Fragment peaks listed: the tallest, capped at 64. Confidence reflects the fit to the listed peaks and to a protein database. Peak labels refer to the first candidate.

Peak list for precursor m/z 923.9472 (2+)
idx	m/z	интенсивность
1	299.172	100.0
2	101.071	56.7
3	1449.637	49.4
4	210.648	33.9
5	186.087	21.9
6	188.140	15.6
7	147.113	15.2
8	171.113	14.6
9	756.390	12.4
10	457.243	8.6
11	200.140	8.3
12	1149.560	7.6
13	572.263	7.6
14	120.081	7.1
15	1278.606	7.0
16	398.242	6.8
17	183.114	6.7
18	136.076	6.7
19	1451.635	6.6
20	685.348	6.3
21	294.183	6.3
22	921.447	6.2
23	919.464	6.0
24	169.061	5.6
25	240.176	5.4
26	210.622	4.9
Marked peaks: 147.113 (y1+) | 294.183 (y2+) | 457.243 (y3+) | 572.263 (y4+) | 685.348 (y5+) | 756.390 (y6+) | 919.464 (y7+) | 1149.560 (y9+) | 1278.606 (y10+) | 1449.637 (y12+) | 171.113 (b2+) | 299.172 (b3+) | 398.242 (b4+) | 186.087 (internal GQ) | 101.071 (imm(Q)) | 120.081 (imm(F)) | 136.076 (imm(Y))
Best candidate: LGQVNGETQ(deam)YALDYFK (0.55); or LGQVN(deam)GETQYALDYFK (0.45)
These differ only in where the modification sits.
Species: Bacillus subtilis

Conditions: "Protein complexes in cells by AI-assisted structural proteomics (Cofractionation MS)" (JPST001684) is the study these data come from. The analysed material came from Bacillus subtilis subsp. subtilis str. 168. The peptides result from digestion with trypsin. Recorded on Q Exactive.